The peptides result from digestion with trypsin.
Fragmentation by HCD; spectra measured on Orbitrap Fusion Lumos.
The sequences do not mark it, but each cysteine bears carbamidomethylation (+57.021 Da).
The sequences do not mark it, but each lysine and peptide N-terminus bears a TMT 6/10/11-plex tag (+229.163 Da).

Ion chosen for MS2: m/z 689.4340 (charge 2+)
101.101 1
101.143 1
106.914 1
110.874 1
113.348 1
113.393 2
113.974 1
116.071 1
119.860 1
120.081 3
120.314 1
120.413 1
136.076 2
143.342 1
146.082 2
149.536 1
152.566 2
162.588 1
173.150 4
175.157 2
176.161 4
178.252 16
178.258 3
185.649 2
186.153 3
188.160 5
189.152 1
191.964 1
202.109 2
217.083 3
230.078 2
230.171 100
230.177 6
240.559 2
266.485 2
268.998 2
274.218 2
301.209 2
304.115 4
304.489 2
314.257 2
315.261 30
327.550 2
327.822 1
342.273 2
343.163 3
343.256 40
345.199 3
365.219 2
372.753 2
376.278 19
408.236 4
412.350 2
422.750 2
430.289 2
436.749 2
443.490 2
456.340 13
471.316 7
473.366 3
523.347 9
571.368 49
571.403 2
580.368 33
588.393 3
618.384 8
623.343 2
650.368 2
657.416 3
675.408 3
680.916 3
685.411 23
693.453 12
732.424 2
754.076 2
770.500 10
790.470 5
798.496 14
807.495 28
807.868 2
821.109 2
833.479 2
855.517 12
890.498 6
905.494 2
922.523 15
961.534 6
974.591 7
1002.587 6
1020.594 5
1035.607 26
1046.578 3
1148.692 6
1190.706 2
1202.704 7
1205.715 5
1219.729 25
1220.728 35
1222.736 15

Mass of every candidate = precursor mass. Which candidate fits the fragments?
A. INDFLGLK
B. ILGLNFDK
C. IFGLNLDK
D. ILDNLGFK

Choose D, ILDNLGFK.

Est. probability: 0.99
Ion assignments:
- tag ion, 230.171
- b(3), 571.368
- b(1), 343.256
- y(3), 580.368
- a(1), 315.261
- y(5), 807.495
- y(7), 1035.607
- b(4), 685.411
- y(1), 376.278
- y(6), 922.523
- b(5), 798.496
- b(2), 456.340
- y(4), 693.453
- b(6), 855.517
- a(5), 770.500
- y(2), 523.347
- a(7), 974.591
- b(7), 1002.587
- y(5)-NH3, 790.470
- F immonium, 120.081
- int. LDN, 343.163
- precursor-NH3^2+, 680.916
- a(4), 657.416
- y(6)-NH3, 905.494
- int. DN, 230.078